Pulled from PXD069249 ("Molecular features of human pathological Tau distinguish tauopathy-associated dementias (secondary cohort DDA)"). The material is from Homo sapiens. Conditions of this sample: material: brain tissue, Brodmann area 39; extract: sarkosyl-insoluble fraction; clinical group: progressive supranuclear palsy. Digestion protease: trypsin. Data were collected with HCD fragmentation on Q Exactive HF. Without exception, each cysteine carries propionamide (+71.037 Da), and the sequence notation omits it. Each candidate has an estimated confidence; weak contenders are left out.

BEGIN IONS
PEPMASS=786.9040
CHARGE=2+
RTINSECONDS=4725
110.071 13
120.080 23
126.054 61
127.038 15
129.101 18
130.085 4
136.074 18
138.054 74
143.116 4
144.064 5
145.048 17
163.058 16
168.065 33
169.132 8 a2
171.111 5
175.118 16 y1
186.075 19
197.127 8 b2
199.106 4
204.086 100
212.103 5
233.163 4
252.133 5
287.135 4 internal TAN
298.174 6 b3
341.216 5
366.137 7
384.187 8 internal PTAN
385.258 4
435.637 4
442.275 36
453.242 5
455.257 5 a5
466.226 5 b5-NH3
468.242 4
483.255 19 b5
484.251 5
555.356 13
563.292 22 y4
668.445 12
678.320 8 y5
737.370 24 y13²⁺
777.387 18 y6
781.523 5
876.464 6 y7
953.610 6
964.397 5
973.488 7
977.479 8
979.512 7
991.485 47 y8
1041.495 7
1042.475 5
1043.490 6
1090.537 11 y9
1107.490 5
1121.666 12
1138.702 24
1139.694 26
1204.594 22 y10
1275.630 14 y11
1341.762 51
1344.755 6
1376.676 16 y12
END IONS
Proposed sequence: VPTANVS(fo)VVDLTCR
Match probability: 0.90
Mods: formylation on S7
Molecular formula: C66H113N19O23S
Monoisotopic mass: 1571.7977 Da
Mass error: -2.7 ppm
Intensity explained: 27%
Species: Homo sapiens